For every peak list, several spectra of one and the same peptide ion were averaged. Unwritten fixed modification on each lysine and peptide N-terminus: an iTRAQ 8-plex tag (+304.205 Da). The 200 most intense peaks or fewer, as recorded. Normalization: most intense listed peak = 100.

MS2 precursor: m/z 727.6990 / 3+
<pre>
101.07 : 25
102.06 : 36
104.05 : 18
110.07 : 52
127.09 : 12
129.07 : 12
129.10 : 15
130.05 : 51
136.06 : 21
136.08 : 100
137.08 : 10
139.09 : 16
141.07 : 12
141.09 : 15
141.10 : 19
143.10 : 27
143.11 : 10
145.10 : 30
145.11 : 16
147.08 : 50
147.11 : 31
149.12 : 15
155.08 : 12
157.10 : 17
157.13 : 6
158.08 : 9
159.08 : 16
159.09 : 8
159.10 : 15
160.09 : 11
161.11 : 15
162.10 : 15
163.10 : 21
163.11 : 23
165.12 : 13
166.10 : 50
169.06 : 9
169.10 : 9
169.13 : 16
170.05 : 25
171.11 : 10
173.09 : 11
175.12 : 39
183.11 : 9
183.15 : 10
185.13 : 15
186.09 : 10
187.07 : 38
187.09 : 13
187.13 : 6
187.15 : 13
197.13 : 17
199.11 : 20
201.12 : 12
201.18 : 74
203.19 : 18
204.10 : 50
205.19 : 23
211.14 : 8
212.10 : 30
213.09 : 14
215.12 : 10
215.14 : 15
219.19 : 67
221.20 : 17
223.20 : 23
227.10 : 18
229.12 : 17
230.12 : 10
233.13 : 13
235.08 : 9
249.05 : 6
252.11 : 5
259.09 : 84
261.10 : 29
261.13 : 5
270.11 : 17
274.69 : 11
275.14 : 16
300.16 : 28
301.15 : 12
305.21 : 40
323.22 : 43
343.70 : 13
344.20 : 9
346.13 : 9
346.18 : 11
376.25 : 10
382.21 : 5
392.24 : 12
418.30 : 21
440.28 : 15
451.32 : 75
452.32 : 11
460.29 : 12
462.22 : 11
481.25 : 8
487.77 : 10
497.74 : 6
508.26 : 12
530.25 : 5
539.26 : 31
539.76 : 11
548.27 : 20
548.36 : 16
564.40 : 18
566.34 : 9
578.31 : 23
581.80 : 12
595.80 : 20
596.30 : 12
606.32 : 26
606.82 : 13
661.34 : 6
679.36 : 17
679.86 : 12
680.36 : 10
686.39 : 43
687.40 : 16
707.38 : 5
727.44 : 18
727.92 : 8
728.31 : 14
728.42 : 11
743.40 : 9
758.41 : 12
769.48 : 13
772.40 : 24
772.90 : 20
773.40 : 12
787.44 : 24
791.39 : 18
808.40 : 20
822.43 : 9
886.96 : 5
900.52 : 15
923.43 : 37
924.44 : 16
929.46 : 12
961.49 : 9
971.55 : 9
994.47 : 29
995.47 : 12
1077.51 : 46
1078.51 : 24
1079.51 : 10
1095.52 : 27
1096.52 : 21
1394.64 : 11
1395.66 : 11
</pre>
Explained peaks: 101.07 immonium Q, 102.06 immonium E, 129.07 y1-H2O, 130.05 y1-NH3, 147.08 y1, 186.09 y2-H2O, 187.07 y2-NH3, 204.10 y2, 275.14 y3, 305.21 whole tag, 346.18 y4, 392.24 b1, 578.31 b3, 661.34 b4-H2O, 679.36 b4, 680.36 b4 13C, 787.44 y9, 808.40 b5, 923.43 b6, 924.44 b6 13C, 994.47 b7, 995.47 b7 13C, 1077.51 b8-H2O, 1078.51 b8-H2O 13C, 1079.51 b8-H2O 13C2, 1095.52 b8, 1096.52 b8 13C, 1394.64 b11, 1395.66 b11 13C
Possible peptides:
  SGETEDATIADLAVGTAAGQ, high, 99%
Molecular formula: C83[13C]7H149N24[15N]O37
Calculated mass: 2180.0751 Da
Intensity explained: 24%
Backbone bonds with an ion: 12 of 19
Protein match: Enolase (eno, P0A6P9)
Position in protein: 372-391
Species: Escherichia coli
Residues whose order the peaks leave open: G2-E3, I9-D11, L12-T16

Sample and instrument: Sample organism: Escherichia coli. MS2 fragmentation method: HCD.